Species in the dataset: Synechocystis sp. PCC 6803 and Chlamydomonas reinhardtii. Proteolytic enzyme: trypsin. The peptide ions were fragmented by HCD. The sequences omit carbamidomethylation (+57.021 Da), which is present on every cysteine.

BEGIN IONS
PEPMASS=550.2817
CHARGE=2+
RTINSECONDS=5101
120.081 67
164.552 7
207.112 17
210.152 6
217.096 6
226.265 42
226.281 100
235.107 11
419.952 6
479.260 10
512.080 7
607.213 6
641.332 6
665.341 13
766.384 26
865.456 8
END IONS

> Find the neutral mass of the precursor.
It is 1098.549 Da, since (m/z − 1.00728) × 2 gives that value.

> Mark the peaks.
m/z 479.260: y4
m/z 665.341: y5
m/z 766.384: y6
m/z 865.456: y7
m/z 235.107: b2
m/z 217.096: b2-H2O
m/z 207.112: a2
m/z 120.081: F immonium

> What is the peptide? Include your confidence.
FSVTWNFAK (confidence 0.99)

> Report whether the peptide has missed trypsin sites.
None present.

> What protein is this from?
Uncharacterized protein (CHLRE_16g657550v5, A0A2K3CTA4, Chlamydomonas reinhardtii), residues 520 to 528.